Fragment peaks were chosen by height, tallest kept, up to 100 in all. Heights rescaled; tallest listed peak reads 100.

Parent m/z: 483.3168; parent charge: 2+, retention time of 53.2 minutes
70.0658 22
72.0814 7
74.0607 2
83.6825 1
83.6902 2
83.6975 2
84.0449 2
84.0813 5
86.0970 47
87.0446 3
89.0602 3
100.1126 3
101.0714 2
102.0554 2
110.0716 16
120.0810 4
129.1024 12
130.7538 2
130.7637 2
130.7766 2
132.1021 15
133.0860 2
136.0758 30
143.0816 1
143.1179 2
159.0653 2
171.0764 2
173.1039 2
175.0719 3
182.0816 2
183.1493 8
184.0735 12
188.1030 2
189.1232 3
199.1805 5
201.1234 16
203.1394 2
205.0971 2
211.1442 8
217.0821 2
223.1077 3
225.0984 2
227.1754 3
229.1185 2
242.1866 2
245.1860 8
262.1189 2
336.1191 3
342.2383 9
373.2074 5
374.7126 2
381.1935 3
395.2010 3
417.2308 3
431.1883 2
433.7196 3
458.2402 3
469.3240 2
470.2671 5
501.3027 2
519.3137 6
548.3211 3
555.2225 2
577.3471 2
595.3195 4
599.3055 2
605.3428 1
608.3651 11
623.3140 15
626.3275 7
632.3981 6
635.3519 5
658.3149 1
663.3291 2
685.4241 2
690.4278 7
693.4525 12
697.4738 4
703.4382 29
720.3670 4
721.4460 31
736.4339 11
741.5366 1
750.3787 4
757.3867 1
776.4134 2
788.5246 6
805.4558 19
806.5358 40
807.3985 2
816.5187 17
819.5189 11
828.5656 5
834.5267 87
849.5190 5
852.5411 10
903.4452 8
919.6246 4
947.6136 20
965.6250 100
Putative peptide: HSRVKLIL [secure, 99%]
Modifications: none
Calculated mass: 964.6182 Da
Precursor mass error: +0.9 ppm
Bonds covered: 5 of 7
Species: Homo sapiens
Observed mass: 964.619 Da
Labelled peaks: precursor = 965.6250 | b7 = 834.5267 | immonium L/I = 86.0970 | a7 = 806.5358 | b6 = 721.4460 | b6-H2O = 703.4382 | b7-H2O = 816.5187 | immonium H = 110.0716 | y1 = 132.1021 | a6 = 693.4525 | b5 = 608.3651 | y2 = 245.1860 | immonium V = 72.0814 | immonium K-NH3 = 84.0813 | y7 = 828.5656 | y2-H2O = 227.1754 | b2 = 225.0984 | y6 = 741.5366

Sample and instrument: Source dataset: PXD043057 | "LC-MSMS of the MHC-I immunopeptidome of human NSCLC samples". The sample material stems from Homo sapiens. The sample: material: lung tumor tissue; clinical group: non-small cell lung carcinoma; extract: MHC class I immunoprecipitation (W6/32), eluted peptides. Prep note: protease digestion skipped. Instrument for these spectra: orbitrap.